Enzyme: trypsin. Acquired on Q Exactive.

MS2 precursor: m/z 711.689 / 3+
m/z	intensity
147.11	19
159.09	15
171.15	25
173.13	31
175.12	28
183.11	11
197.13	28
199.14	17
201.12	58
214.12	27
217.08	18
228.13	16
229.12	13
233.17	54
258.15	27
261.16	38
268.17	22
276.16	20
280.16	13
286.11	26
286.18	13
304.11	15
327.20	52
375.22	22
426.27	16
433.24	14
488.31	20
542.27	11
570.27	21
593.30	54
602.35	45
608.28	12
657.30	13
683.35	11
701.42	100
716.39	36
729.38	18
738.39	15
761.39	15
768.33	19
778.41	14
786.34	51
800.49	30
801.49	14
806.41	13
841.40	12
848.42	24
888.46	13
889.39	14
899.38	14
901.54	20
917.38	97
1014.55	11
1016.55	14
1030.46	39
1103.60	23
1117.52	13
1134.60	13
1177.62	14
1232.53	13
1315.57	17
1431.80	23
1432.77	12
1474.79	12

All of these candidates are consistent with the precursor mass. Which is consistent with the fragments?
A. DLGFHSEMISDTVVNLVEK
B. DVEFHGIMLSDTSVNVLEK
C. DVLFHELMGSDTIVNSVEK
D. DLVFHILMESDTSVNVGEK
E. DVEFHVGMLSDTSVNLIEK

A, i.e. DLGFHSEMISDTVVNLVEK. How many b and y ions match? 17 for A, 5 for B, 3 for C, 4 for D and 2 for E.

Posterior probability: 0.99
Fragment annotation: 701.42 y6 | 917.38 b8 | 201.12 a2 | 327.20 int. VNL | 786.34 b7 | 602.35 y5 | 1030.46 b9 | 800.49 y7 | 214.12 int. VN | 258.15 a3 | 286.11 int. SDT-H2O | 171.15 int. VV-CO | 1103.60 y10 | 375.22 y3 | 570.27 b5 | 901.54 y8 | 276.16 y2 | 488.31 y4 | 147.11 y1 | 768.33 b7-H2O | 217.08 int. SE | 199.14 int. VV | 1315.57 b12-H2O | 228.13 int. NL | 426.27 int. VVNL | 304.11 int. SDT | 899.38 b8-H2O | 1016.55 y9 | 889.39 a8 | 229.12 b2 | 1232.53 b11 | 657.30 b6 | 542.27 a5